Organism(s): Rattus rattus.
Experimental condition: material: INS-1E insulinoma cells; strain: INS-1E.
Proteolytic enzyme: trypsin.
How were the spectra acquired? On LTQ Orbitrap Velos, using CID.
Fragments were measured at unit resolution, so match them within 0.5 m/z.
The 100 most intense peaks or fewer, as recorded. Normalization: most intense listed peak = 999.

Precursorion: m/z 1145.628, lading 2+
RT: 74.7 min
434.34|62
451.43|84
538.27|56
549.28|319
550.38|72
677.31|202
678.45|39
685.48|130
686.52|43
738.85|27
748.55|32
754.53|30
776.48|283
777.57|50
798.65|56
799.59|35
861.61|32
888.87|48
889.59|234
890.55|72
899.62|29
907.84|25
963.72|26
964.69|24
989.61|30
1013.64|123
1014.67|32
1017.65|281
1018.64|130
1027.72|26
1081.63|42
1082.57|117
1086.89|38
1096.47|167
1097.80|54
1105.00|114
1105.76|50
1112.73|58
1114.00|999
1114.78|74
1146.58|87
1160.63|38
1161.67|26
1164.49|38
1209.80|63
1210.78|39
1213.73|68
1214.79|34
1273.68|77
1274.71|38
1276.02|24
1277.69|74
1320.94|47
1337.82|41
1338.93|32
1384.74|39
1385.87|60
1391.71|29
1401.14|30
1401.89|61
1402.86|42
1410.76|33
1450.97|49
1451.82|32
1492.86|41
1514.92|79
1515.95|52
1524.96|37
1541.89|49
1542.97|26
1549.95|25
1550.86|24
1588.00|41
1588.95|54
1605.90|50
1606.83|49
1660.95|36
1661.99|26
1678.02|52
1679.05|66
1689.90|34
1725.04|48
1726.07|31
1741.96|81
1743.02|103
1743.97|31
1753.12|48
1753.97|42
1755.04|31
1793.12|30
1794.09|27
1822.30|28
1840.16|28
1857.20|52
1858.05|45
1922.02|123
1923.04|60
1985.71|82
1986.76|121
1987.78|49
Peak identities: y1 = 451.43, y2 = 538.27, y3 = 685.48, y5 = 899.62, y6 = 1013.64, y7 = 1160.63, y8 = 1273.68, y9 = 1401.89, y10 = 1514.92, y12 = 1741.96, y13 = 1857.20, b2 = 549.28, b3 = 677.31, b4 = 776.48, b5 = 889.59, b6 = 1017.65, b8 = 1277.69, b9 = 1391.71, b10 = 1492.86, b11 = 1605.90, y9-NH3 = 1384.74, b7-H2O = 1112.73, b11-NH3 = 1588.95, a4 = 748.55, a5 = 861.61, a6 = 989.61, b2 isotope = 550.38, b3 isotope = 678.45, y3 isotope = 686.52, b4 isotope = 777.57, b5 isotope = 890.55, y6 isotope = 1014.67, b6 isotope = 1018.64, y7 isotope = 1161.67, y8 isotope = 1274.71, y9 isotope = 1402.86, y10 isotope = 1515.95, b11 isotope = 1606.83, y12 isotope = 1743.02, y13 isotope = 1858.05
Leading candidate: [iTRAQ8plex]-EDQVIQLM[Oxidation]NTIFSK[iTRAQ8plex]
Certainty: 0.99
Next best: none
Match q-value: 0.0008; Source protein: Dolichyl-diphosphooligosaccharide--protein glycosyltransferase subunit 2 (Rpn2, P25235); Protein positions: 230-243; Order not fixed by the main ion series: none